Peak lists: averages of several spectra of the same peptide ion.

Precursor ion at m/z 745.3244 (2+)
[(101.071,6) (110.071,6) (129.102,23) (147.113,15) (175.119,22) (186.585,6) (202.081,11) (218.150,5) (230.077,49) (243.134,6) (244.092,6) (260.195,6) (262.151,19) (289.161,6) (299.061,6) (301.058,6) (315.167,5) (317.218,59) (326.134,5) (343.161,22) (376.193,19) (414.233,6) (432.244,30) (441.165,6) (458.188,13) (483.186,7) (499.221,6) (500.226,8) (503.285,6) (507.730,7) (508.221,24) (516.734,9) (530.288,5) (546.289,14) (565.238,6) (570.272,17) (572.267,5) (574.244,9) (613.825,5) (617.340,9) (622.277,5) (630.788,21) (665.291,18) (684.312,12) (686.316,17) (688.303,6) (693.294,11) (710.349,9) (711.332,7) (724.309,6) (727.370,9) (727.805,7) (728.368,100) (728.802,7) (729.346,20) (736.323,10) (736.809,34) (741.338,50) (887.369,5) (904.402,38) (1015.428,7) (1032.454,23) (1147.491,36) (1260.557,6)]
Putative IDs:
1) NDLDQYGNH[+57.0215]SNR, probability 0.99
Mods: carbamidomethylation on H9 | Elemental formula: C59H88N22O24 | Calculated mass: 1488.6342 Da | Matched intensity: 53% | Bonds covered: 11 of 11 | Source protein: Trimethylamine-N-oxide reductase 1 (torA, P33225) | Position in protein: 534-545 | Taxon: Escherichia coli | Order not shown by the fragments: none
Annotation: {"175.119": "y1 +R", "289.161": "y2 +N", "376.193": "y3 +S", "570.272": "y4 +H[+57.0215]", "684.312": "y5 +N", "741.338": "y6 +G", "904.402": "y7 +Y", "1032.454": "y8 +Q", "516.734": "y8²⁺", "1147.491": "y9 +D", "574.244": "y9²⁺", "1260.557": "y10 +L", "630.788": "y10²⁺", "688.303": "y11²⁺ +D", "230.077": "b2 +ND", "343.161": "b3 +L", "458.188": "b4 +D", "724.309": "y6-NH3", "887.369": "y7-NH3", "1015.428": "y8-NH3", "507.730": "y8-H2O²⁺", "508.221": "y8-NH3²⁺", "565.238": "y9-H2O²⁺", "622.277": "y10-NH3²⁺", "326.134": "b3-NH3", "441.165": "b4-NH3", "202.081": "a2", "315.167": "a3", "736.323": "parent-H2O²⁺", "736.809": "parent-NH3²⁺", "244.092": "int DQ", "101.071": "imm. Q", "110.071": "imm. H"}

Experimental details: Derived from Escherichia coli. The peptide ions were fragmented by HCD.